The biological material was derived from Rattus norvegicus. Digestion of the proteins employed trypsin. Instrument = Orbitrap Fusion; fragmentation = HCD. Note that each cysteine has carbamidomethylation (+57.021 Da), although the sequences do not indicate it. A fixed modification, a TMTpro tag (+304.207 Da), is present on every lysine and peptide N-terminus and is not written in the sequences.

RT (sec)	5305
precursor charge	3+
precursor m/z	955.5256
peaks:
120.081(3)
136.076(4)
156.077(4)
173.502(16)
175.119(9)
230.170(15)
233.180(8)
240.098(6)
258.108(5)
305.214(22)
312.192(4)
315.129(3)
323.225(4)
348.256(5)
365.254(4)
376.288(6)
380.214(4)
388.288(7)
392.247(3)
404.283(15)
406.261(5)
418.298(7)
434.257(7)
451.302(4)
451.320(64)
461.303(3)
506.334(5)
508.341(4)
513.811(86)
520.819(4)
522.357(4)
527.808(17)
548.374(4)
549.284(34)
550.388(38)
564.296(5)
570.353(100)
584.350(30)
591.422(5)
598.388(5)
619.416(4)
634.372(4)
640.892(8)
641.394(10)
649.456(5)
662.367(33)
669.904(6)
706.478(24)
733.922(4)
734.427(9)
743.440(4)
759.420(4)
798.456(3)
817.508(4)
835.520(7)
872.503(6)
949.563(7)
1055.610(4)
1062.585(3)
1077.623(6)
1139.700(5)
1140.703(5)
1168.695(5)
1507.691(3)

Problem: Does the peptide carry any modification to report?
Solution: Yes. Present: oxidation on M6.

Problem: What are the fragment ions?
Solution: intact tag 305.214; int GEQ 315.129; a1 406.261; b1 434.257; y1 451.320; b2 549.284; y2 550.388; a3 634.372; y3 649.456; b3 662.367; y4 706.478; b4 759.420; y5-H2O 817.508; y5 835.520; b5 872.503; y6 949.563; y7 1077.623

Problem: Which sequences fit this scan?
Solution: EDIPLM[+15.9949]VIIGEQEQNEGVVK - 99%

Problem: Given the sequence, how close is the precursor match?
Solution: The deviation from the calculated m/z of 955.5239 is +1.8 ppm.

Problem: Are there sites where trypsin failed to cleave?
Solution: No missed sites.